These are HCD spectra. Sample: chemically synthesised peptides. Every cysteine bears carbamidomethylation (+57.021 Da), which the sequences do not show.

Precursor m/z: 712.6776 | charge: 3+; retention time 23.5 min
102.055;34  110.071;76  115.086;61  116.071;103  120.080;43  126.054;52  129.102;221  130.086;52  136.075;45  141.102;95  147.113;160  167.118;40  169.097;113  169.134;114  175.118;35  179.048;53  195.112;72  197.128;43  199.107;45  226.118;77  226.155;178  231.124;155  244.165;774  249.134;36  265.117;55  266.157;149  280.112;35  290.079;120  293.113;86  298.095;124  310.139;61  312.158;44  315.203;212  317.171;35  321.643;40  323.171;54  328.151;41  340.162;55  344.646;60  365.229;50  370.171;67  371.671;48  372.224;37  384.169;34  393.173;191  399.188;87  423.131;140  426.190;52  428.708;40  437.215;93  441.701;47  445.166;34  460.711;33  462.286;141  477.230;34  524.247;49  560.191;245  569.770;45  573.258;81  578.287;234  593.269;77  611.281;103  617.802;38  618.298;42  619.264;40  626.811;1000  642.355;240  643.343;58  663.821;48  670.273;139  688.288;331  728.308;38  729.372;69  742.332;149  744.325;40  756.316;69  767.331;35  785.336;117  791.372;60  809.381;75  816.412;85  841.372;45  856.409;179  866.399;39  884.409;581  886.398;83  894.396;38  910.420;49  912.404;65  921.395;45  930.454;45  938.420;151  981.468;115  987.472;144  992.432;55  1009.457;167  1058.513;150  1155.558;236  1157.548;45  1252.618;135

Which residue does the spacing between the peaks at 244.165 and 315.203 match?
The separation is 71.038, consistent with alanine (A) at residue mass 71.037.

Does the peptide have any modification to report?
Negative.

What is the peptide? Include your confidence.
KHCFDPVPPAGNSSPTEAPK
How sure: secure, 99%

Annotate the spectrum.
102.055: imm E | 110.071: imm H | 120.080: imm F | 129.102: y1-18 | 130.086: y1-17 | 141.102: PA-28 internal | 147.113: y1 | 167.118: PP-28 internal | 169.097: PA internal | 169.134: PV-28 internal | 195.112: PP internal | 197.128: PV internal | 199.107: PT internal | 226.118: PAG internal | 226.155: y2-18 | 244.165: y2 | 249.134: b2-17 | 266.157: b2 | 298.095: HC internal | 310.139: PTE-18 internal | 315.203: y3 | 323.171: PPAG internal | 328.151: PTE internal | 340.162: PAGN internal | 344.646: b5^2+ | 384.169: b6-18^2+ | 393.173: b6^2+ | 399.188: PTEA internal | 423.131: CFD internal | 426.190: b3 | 437.215: PPAGN internal | 445.166: HCF internal | 524.247: PPAGNS internal | 560.191: HCFD internal | 569.770: y12-17^2+ | 573.258: b4 | 578.287: y12^2+ | 617.802: y13-18^2+ | 618.298: y13-17^2+ | 626.811: y13^2+ | 642.355: y6 | 670.273: b5-18 | 688.288: b5 | 729.372: y7 | 767.331: b6-18 | 785.336: b6 | 816.412: y8 | 856.409: a7 | 866.399: b7-18 | 884.409: b7 | 930.454: y9 | 938.420: b18-17^2+ | 981.468: b8 | 987.472: y10 | 1058.513: y11 | 1155.558: y12 | 1252.618: y13

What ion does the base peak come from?
The m/z 626.811 peak is y13^2+, meaning the last 13 residues (PPAGNSSPTEAPK), charge 2+.

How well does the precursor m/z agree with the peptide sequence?
Referenced to the computed m/z of 712.6775, the error is +0.2 ppm.

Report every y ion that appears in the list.
y1, y2, y3, y6, y7, y8, y9, y10, y11, y12 and y13.

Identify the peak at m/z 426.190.
At m/z 426.190 the ion is b3, which denotes the first 3 residues (KHC), charge 1+.